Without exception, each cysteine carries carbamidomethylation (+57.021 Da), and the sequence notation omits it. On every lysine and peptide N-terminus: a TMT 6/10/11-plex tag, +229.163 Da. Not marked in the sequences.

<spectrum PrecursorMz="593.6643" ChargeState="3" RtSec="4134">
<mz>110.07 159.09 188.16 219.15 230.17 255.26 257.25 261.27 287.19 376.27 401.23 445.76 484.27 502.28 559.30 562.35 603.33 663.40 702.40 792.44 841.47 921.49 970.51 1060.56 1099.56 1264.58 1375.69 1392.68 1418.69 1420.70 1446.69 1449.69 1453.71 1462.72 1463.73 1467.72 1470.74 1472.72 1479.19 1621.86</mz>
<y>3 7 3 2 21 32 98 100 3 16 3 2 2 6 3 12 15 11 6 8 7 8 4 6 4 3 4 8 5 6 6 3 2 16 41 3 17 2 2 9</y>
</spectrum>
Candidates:
1. GNTTVREETWK (prob. 99%)
Modified residues: only the fixed ones
Formula: C72[13C]8H129N19[15N]2O24
Matched intensity: 27%
Bonds covered: 10 of 10
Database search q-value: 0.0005
Protein match: Beta/gamma crystallin 'Greek key' domain-containing protein (MGAL_10B016810, A0A8B6BM26)
Order not fixed by the main ion series: none
Peak annotations: cleaved tag at 230.17; y1 at 376.27; b4 at 603.33; y2 at 562.35; y3 at 663.40; y5 at 921.49; y4 at 792.44; b6-NH3 at 841.47; imm. W at 159.09; b3 at 502.28; b5 at 702.40; y6-NH3 at 1060.56; b8-NH3 at 1099.56; b7-NH3 at 970.51; b2 at 401.23; b1 at 287.19; b3-H2O at 484.27

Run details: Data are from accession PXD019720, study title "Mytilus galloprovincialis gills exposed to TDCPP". The sample was obtained from Mytilus galloprovincialis. Experimental condition: run type: fraction series; material: gills; mixed conditions: control, solvent control (acetone) and TDCPP 10 µg/L at 7 and 28 days; extract: high pH reversed-phase peptide fraction; fraction: fraction 4. Proteins were proteolysed with trypsin. The measurements were made on LTQ Orbitrap Elite.